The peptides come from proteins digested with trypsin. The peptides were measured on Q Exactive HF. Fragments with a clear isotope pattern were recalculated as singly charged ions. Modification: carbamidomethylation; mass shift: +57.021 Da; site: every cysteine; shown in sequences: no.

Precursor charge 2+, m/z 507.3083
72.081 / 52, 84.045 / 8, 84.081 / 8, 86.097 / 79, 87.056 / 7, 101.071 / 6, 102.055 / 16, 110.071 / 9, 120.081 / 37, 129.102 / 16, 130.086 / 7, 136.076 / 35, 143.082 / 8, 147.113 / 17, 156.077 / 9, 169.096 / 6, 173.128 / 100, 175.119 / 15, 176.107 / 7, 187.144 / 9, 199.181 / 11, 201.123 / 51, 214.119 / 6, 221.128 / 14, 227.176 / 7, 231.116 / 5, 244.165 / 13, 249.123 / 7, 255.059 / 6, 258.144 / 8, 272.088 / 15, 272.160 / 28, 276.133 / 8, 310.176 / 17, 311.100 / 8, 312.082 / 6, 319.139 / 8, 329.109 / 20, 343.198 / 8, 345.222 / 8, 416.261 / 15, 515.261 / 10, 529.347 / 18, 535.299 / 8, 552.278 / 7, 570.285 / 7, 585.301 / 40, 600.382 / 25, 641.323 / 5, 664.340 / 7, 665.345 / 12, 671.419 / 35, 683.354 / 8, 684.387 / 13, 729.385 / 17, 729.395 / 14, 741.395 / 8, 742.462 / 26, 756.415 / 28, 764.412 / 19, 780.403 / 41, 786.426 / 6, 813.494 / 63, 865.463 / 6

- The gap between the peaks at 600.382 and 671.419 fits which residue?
  A residue mass of 71.037, that of alanine (A), matches the observed gap of 71.037.

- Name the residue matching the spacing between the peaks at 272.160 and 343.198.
  Difference 71.038, in line with alanine (A) (residue mass 71.037).

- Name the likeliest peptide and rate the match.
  {"SIAAAALAAVR": "almost certain"}

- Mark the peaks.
  immonium V = 72.081, immonium L/I = 86.097, int(AA) = 143.082, a2 = 173.128, y1 = 175.119, b2 = 201.123, int(AAA) = 214.119, a3 = 244.165, b3 = 272.160, b4 = 343.198, y3 = 345.222, y4 = 416.261, y5 = 529.347, y6 = 600.382, y7 = 671.419, y8 = 742.462, y9 = 813.494

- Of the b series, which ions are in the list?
  b2, b3 and b4.

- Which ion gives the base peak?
  That's a2 at m/z 173.128, in other words the first 2 residues (SI), charge 1+, minus CO.

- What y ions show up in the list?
  y1, y3, y4, y5, y6, y7, y8 and y9.